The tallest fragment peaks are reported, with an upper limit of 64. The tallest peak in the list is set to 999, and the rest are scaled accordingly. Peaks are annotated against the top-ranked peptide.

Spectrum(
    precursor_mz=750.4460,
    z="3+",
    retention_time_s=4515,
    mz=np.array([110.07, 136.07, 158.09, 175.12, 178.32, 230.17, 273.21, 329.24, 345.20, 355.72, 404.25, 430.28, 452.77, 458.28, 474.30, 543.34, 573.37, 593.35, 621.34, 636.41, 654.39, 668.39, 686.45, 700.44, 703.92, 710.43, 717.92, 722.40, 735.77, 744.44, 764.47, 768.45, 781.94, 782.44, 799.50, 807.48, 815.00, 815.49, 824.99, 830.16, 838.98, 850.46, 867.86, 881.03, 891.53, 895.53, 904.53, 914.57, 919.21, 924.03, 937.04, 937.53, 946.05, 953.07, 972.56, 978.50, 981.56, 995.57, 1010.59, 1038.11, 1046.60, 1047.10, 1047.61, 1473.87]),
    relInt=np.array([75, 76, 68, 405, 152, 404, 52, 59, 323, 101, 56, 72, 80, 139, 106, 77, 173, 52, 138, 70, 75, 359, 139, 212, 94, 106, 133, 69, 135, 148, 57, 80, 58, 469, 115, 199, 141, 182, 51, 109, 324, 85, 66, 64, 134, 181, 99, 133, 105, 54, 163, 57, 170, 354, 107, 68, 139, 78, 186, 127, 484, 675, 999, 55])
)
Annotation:
| m/z | ion |
|---|---|
| 175.12 | y(1) +R |
| 573.37 | y(5) |
| 686.45 | y(6) +I |
| 815.49 | y(7) +E |
| 914.57 | y(8) +V |
| 636.41 | y(9)++ +K(tmt) |
| 700.44 | y(10)++ +Q |
| 764.47 | y(11)++ +Q |
| 815.00 | y(12)++ +T |
| 953.07 | y(14)++ +LY |
| 345.20 | b(1) +(tmt)-D |
| 458.28 | b(2) +L |
| 621.34 | b(3) +Y |
| 722.40 | b(4) +T |
| 850.46 | b(5) +Q |
| 978.50 | b(6) +Q |
| 668.39 | b(7)++ +K(tmt) |
| 717.92 | b(8)++ +V |
| 782.44 | b(9)++ +E |
| 838.98 | b(10)++ +I |
| 895.53 | b(11)++ +L |
| 946.05 | b(12)++ +T |
| 981.56 | b(13)++ +A |
| 1038.11 | b(14)++ +L |
| 158.09 | y(1)-NH3 |
| 937.04 | b(12)-H2O++ |
| 937.53 | b(12)-NH3++ |
| 972.56 | b(13)-H2O++ |
| 430.28 | a(2) |
| 593.35 | a(3) |
| 744.44 | parent-H2O+++ |
| 136.07 | immonium Y |
| 230.17 | intact tag |
Proposed sequence: (tmt)-DLYTQQK(tmt)VEILTALR, 0.99
Matched intensity: 55%; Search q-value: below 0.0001; Protein: Protein LZIC (LZIC, Q8WZA0); Protein positions: 125-139; Order not fixed by the main ion series: none

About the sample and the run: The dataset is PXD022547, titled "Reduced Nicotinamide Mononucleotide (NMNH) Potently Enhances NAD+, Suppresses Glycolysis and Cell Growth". The sample was obtained from Homo sapiens. Proteins extracted in 8 M urea, reduced, alkylated, trypsin digested 14 h, TMT sixplex labelled, pooled, desalted, HPLC fractionated; nano-LC-MS/MS on Orbitrap Fusion Lumos in data-dependent acquisition. Sample details: material: cultured cells. The protease used was trypsin. Instrument used: Orbitrap Fusion Lumos. Fragmentation used: HCD.